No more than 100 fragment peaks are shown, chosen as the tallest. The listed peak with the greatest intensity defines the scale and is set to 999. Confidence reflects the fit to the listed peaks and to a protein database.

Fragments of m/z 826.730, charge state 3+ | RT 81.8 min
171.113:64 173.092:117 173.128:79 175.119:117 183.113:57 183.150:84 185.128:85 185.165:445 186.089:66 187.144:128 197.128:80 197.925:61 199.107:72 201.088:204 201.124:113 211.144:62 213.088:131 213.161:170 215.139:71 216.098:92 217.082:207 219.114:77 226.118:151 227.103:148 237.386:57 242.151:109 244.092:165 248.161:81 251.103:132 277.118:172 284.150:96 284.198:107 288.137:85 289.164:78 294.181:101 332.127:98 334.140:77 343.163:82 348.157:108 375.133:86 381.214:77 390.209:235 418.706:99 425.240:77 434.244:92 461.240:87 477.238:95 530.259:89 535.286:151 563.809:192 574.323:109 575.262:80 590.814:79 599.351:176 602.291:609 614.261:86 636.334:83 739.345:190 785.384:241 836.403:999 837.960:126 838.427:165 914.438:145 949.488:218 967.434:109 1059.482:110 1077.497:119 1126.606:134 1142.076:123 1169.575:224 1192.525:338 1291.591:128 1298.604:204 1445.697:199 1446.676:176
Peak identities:
248.161 y2 +TK
434.244 y3 +W
535.286 y4 +T
785.384 y6 +SY
914.438 y7 +E
1077.497 y8 +Y
1192.525 y9 +D
1291.591 y10 +V
185.128 b2 +LA
461.240 b4 +FE
574.323 b5 +L
1059.482 y8-H2O
1169.575 b10-H2O
Leading candidate: LAFELSPDWQVDYESYTWTK, 90%
Modified residues: none
Chemical formula: C117H160N24O36
Share of listed intensity explained: 18%
Bond coverage: 11 of 19
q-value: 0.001

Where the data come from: Digestion protease: trypsin. The data were collected using HCD fragmentation.